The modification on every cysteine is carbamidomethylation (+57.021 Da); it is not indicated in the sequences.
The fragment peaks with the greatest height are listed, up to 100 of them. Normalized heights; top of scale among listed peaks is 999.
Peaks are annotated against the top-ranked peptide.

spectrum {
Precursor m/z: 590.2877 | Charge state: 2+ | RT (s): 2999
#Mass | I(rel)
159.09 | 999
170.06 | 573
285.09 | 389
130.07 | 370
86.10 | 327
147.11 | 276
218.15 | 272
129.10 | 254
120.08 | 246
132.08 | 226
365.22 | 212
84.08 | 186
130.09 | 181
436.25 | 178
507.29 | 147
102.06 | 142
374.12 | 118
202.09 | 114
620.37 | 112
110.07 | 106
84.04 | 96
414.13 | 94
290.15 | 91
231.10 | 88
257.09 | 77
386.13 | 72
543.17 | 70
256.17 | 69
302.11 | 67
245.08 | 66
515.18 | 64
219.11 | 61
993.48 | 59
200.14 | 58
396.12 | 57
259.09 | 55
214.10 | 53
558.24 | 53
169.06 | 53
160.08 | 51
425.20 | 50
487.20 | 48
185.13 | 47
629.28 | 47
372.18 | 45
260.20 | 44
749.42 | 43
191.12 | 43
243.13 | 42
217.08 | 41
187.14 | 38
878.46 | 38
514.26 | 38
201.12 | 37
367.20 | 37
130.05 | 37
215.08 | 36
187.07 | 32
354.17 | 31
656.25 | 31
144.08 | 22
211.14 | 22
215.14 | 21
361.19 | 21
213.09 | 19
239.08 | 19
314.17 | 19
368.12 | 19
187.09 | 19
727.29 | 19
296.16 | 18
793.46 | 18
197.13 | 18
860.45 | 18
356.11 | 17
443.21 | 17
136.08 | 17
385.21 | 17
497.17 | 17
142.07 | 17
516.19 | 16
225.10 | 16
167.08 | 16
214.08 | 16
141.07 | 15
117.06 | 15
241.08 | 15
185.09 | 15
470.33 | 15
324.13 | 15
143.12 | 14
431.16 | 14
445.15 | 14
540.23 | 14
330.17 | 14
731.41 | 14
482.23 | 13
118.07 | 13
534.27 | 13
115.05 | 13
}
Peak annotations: y1 +K = 147.11; y2 +A = 218.15; y3 +F = 365.22; y4 +A = 436.25; y5 +A = 507.29; y6 +L = 620.37; y7 +E = 749.42; y8 +E = 878.46; y9 +D = 993.48; b2 +WD = 302.11; b3 +E = 431.16; y1-H2O = 129.10; y1-NH3 = 130.09; y2-H2O = 200.14; y2-NH3 = 201.12; y7-H2O = 731.41; y8-H2O = 860.45; int(LAA) = 256.17; int(AAF) = 290.15; int(ELA-H2O) = 296.16; int(ELA) = 314.17; int(EEL-H2O) = 354.17; int(DEE-H2O) = 356.11; int(AAFA) = 361.19; int(EEL) = 372.18; int(DEE) = 374.12; int(ELAA) = 385.21; int(EELA) = 443.21; int(DEEL) = 487.20; immonium E-H2O = 84.04; immonium K-NH3 = 84.08; immonium L/I = 86.10; immonium E = 102.06; immonium F = 120.08; immonium W = 159.09
Peptide: WDEELAAFAK - 99%
Explained intensity: 54%
Bonds covered: 9 of 9
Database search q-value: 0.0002
Neutral mass: 1178.561 Da

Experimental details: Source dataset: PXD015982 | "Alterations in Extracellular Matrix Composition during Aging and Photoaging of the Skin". The sample originates from Homo sapiens. Recorded for this sample: material: skin, inner arm (sun-protected); extract: cellular fraction (NaCl/CHAPS). Digestion protease: trypsin. What were the spectra measured on? LTQ Orbitrap Velos.